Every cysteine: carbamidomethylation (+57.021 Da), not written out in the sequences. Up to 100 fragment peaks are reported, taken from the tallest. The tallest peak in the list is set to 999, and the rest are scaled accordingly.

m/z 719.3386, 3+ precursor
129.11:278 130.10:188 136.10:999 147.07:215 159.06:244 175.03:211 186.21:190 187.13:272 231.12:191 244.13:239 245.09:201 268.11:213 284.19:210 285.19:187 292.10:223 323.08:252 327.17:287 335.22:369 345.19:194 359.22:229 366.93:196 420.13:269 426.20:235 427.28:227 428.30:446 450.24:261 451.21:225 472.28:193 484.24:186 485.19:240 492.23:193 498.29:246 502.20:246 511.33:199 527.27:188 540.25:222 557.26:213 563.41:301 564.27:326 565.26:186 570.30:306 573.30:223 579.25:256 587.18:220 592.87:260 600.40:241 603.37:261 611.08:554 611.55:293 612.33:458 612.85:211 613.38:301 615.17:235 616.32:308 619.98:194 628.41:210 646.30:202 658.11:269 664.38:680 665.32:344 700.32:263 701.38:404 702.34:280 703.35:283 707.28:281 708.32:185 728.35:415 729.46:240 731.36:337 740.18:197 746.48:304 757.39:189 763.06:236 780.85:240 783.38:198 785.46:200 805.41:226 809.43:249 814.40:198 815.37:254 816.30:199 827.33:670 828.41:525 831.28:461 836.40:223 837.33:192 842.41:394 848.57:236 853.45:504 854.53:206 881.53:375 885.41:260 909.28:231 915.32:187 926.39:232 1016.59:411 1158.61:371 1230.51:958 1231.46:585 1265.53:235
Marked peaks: {"129.11": "y(1)-H2O", "136.10": "Y immonium", "147.07": "y(1)", "231.12": "b(2) or y(2)-NH3", "335.22": "y(3)", "450.24": "y(4)", "472.28": "b(9)++", "485.19": "b(4)-NH3", "502.20": "b(4)", "563.41": "y(5)", "579.25": "y(10)++", "615.17": "b(5)", "646.30": "y(6)-H2O", "658.11": "y(12)++", "664.38": "y(6)", "700.32": "a(6)", "728.35": "b(6)", "729.46": "b(6) 13C", "757.39": "a(7)", "785.46": "b(7)", "809.43": "y(7)-H2O", "814.40": "a(8)", "827.33": "y(7)", "842.41": "b(8)", "926.39": "y(8) or b(9)-NH3", "1230.51": "b(12)", "1231.46": "b(12) 13C"}
Matches: {"DDDRLIGGTGDDVYTIDSTK": "99%"}
Formula: C89H142N24O38 | Calculated mass: 2154.9917 Da | Mass error: +1.1 ppm | Share of listed intensity explained: 33% | Source protein: Periplasmic protein TonB links inner and outer membranes-like (Tery_2593, Q111N4) | Location: 951-970 | Residues the ladder does not order: D1-R4, S18-T19

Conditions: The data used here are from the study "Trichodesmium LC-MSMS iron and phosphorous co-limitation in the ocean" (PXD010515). In terms of species, the sample is from Trichodesmium erythraeum IMS101. Conditions of this sample: strain: IMS101. The sample was digested using trypsin. Data were collected on Orbitrap Fusion. Fragment tolerance: 0.5 m/z.